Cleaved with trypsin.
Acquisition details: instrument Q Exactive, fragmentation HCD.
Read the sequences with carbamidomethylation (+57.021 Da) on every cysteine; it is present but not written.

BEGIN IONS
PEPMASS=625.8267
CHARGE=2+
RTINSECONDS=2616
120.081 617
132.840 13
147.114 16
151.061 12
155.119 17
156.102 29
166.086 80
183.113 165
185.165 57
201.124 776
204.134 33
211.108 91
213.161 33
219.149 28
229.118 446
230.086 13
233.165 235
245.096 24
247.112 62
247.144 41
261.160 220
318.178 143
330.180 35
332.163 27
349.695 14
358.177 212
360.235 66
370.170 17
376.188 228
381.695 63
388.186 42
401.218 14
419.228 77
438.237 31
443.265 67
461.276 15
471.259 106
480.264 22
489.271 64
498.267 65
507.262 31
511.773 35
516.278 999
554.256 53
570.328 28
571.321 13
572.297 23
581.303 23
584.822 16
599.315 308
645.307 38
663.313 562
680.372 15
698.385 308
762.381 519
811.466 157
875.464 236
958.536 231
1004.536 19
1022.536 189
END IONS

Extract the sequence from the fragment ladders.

At charge 2+, a precursor m/z of 625.8267 gives a neutral mass of 1249.639 Da.

y ions in order from the C-terminus, measured from water plus a proton (19.018):
y1 147.114: +128.096 = K
y2 204.134: +57.020 = G
y3 261.160: +57.026 = G
y4 318.178: +57.018 = G
y5 419.228: +101.050 = T
y6 516.278: +97.050 = P
y7 663.313: +147.035 = M(+15.99)
y8 762.381: +99.068 = V
y9 875.464: +113.083 = L/I
y10 1022.536: +147.072 = F
From the end of the y ladder to the whole peptide (MH+): 228.11 = perhaps D + L/I, or E + V, or M + P (order unknown)

The b series is read from the N-terminus and starts from a proton (1.007):
b2 229.118: +228.111 = perhaps D + L/I, or E + V, or M + P (order unknown)
b3 376.188: +147.070 = F
b4 489.271: +113.083 = L/I

That gives (228.111 Da)FLVM(ox)PTGGGK; these steps do not settle the rest. Mass does not tell L from I, so L stands for either.

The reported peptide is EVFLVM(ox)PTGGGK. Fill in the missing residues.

228.111 = EV (calculated 228.111)
Whole peptide: calculated 1249.638 Da, measured 1249.639.

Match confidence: 0.99
Assigned peaks: 147.114 y(1), 204.134 y(2), 261.160 y(3), 318.178 y(4), 419.228 y(5), 516.278 y(6), 663.313 y(7), 332.163 y(7) 2+, 762.381 y(8), 381.695 y(8) 2+, 875.464 y(9), 438.237 y(9) 2+, 1022.536 y(10), 511.773 y(10) 2+, 229.118 b(2), 376.188 b(3), 489.271 b(4), 401.218 y(5)-H2O, 498.267 y(6)-H2O, 599.315 y(7)-CH4SO, 645.307 y(7)-H2O, 698.385 y(8)-CH4SO, 349.695 y(8)-CH4SO 2+, 811.466 y(9)-CH4SO, 958.536 y(10)-CH4SO, 211.108 b(2)-H2O, 358.177 b(3)-H2O, 471.259 b(4)-H2O, 570.328 b(5)-H2O, 201.124 a(2), 461.276 a(4), 185.165 internal-LV-CO, 213.161 internal-LV, 219.149 internal-VF-CO, 245.096 internal-M(ox)P, 247.112 internal-VM(ox), 247.144 internal-VF, 370.170 internal-PTGGG, 507.262 internal-FLVM(ox), 120.081 Imm-F